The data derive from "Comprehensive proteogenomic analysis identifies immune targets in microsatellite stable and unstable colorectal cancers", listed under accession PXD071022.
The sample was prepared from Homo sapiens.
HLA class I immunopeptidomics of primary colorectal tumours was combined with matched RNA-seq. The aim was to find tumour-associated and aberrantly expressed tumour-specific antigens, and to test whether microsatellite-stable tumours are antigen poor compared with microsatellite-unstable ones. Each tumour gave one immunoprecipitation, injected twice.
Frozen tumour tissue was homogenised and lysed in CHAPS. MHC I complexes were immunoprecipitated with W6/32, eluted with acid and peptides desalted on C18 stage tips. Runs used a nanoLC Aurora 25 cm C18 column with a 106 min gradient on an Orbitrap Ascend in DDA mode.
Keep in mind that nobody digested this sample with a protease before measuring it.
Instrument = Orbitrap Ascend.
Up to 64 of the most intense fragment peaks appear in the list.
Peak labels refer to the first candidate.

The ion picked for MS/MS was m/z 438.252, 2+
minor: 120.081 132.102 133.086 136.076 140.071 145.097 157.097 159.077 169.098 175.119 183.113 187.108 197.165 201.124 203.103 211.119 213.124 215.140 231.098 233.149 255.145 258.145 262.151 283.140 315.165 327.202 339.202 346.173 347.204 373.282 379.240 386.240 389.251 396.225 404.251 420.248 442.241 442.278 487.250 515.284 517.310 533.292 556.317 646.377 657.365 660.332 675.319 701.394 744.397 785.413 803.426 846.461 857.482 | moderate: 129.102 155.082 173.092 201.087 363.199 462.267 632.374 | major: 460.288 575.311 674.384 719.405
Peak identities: y1 = 175.119 | y2 = 262.151 | y3 = 363.199 | y4 = 462.267 | y6 = 632.374 | y7 = 719.405 | b2 = 157.097 | y3-NH3 = 346.173 | b4-H2O = 283.140 | b5-H2O = 396.225 | a2 = 129.102 | internal SGL = 258.145
Assignment: GVSGLVTSR [very high]
Intensity explained: 38%
Bond coverage: 6 of 8
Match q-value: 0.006
Protein match: Ephrin type-A receptor 2 (EPHA2, P29317)
Position in protein: 417-425
Observed mass: 874.489 Da